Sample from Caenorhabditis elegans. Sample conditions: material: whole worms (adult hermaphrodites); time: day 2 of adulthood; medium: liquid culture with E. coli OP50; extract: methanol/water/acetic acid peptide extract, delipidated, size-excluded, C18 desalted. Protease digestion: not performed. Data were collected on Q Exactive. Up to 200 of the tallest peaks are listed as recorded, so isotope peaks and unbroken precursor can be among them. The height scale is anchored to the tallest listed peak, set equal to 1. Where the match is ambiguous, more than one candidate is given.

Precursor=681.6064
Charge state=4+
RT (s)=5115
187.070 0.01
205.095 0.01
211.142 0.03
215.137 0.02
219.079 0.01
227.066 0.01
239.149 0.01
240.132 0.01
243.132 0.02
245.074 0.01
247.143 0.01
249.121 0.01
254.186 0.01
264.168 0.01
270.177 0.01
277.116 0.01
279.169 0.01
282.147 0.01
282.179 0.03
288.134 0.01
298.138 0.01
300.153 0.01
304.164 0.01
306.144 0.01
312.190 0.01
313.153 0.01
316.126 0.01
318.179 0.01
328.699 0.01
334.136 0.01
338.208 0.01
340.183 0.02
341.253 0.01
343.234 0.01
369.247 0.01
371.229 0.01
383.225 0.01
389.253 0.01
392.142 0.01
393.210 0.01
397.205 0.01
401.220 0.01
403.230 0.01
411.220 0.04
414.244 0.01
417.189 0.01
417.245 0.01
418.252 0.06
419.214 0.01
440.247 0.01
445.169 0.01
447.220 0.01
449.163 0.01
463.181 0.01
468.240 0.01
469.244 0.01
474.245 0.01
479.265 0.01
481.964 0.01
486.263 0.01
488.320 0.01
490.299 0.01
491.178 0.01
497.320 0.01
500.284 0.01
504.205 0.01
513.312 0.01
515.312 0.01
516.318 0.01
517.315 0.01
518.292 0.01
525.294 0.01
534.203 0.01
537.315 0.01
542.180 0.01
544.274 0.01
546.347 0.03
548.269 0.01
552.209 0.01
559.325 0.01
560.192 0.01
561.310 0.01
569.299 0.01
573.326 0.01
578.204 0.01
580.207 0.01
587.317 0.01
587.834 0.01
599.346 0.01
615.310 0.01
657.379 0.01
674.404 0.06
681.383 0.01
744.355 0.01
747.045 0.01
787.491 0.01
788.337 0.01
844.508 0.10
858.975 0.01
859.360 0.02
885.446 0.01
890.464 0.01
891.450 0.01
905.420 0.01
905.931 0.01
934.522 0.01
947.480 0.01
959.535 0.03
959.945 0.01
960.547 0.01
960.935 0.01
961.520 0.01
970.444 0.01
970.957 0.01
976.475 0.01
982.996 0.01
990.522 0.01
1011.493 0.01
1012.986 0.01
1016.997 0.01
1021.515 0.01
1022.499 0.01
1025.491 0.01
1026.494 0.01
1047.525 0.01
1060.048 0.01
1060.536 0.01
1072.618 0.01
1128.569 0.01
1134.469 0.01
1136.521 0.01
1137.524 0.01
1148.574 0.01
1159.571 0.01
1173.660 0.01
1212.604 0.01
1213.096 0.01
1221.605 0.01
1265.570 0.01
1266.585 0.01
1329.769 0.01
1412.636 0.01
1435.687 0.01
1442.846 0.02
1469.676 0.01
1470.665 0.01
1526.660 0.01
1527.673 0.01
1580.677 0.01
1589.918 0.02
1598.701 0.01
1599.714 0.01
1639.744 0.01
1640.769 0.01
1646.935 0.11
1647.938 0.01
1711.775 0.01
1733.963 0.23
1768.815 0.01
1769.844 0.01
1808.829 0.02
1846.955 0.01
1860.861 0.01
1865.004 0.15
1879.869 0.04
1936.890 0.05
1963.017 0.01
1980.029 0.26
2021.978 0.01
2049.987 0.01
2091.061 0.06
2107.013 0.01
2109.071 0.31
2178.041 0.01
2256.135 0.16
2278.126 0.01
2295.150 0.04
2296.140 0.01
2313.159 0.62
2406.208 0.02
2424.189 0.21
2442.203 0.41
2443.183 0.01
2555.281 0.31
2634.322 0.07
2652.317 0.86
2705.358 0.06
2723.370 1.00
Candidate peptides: {"APLEGFEDMSGFLRTIDGIQKPRF-[Amidated]": 0.99}
PTMs: amidation on the C-terminus; Molecular formula: C123H191N33O35S; Intensity explained: 94%; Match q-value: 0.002; Source protein: FMRF-Like Peptide (flp-33, Q86G91); Protein positions: 62-85; Species: Caenorhabditis elegans; Neutral mass: 2722.396 Da; Residues whose order the peaks leave open: P22-F24
Peaks accounted for: 187.070 is int EG | 205.095 is int GF | 211.142 is int PL | 215.137 is int TI | 219.079 is int MS | 227.066 is int ED-H2O | 243.132 is int LE | 245.074 is int ED | 249.121 is int FE-CO | 254.186 is a3 | 264.168 is b3-H2O | 277.116 is int FE | 282.179 is b3 | 300.153 is int LEG | 316.126 is int EGF-H2O | 318.179 is int GFL | 334.136 is int EGF | 340.183 is int PLE | 383.225 is a4 | 392.142 is int FED | 393.210 is b4-H2O | 397.205 is int PLEG | 411.220 is b4 | 414.244 is y7-NH3++ | 418.252 is y3 | 440.247 is a5 | 447.220 is int LEGF | 449.163 is int GFED | 463.181 is int EGFE | 468.240 is b5 | 469.244 is b5 iso1 | 486.263 is int RTID | 544.274 is int PLEGF | 546.347 is y4 | 587.317 is a6 | 615.310 is b6 | 657.379 is y5-NH3 | 674.404 is y5 | 744.355 is b7 | 787.491 is y6 | 844.508 is y7 | 858.975 is y15-NH3++ | 959.535 is y8 | 959.945 is b18-H2O++ | 960.547 is y8 iso1 | 990.522 is y17++ | 1025.491 is b19++ | 1072.618 is y9 | 1128.569 is y19++ | 1134.469 is b11 | 1148.574 is y20-NH3++ | 1173.660 is y10 | 1212.604 is y21-H2O++ | 1213.096 is y21-H2O++ iso1 | 1221.605 is y21++ | 1329.769 is y11 | 1442.846 is y12 | 1589.918 is y13 | 1646.935 is y14 | 1647.938 is y14 iso1 | 1733.963 is y15 | 1865.004 is y16 | 1879.869 is b17 | 1936.890 is b18 | 1963.017 is y17-NH3 | 1980.029 is y17 | 2021.978 is a19 | 2049.987 is b19 | 2091.061 is y18-H2O | 2109.071 is y18 | 2178.041 is b20 | 2256.135 is y19 | 2295.150 is y20-H2O | 2296.140 is y20-H2O iso1 | 2313.159 is y20 | 2424.189 is y21-H2O | 2442.203 is y21 | 2555.281 is y22 | 2634.322 is y23-H2O | 2652.317 is y23 | 2723.370 is precursor